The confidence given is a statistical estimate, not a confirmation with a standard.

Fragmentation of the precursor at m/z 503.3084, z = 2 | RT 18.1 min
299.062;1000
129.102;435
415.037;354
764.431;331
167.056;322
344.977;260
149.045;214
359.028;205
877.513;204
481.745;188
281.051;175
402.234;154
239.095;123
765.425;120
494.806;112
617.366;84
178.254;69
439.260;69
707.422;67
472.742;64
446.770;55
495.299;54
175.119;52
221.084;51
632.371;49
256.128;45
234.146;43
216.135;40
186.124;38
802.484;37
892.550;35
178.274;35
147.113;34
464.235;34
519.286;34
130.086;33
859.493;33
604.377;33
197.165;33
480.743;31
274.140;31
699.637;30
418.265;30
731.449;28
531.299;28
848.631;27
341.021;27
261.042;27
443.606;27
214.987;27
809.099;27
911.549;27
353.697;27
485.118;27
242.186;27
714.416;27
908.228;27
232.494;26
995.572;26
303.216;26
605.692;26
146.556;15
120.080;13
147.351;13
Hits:
#1 KLFSKPASK 99%
Modified residues: none | Molecular formula: C47H80N12O12 | Calculated mass: 1004.6019 Da | Precursor mass error: +0.4 ppm | Bonds covered: 6 of 8 | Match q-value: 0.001 | Protein's organism: Homo sapiens | Measured neutral mass: 1004.602 Da
Assigned peaks: y1 (147.113); y2 (234.146); y4 (402.234); y6 (617.366); y7 (764.431); y8 (877.513); y8++ (439.260); b2 (242.186); b5 (604.377); b8 (859.493); y1-H2O (129.102); y1-NH3 (130.086); y2-H2O (216.135); immonium F (120.080)

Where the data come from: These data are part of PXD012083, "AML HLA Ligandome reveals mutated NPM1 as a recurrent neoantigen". The sample was prepared from Homo sapiens. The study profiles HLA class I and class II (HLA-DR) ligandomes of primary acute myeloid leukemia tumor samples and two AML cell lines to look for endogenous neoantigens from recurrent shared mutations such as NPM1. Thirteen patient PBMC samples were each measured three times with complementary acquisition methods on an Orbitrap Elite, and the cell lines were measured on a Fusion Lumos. Sample conditions: clinical group: acute myeloid leukemia; extract: HLA-bound peptides (immunoprecipitation). The peptides were analyzed without enzymatic digestion. Fragmentation type: HCD.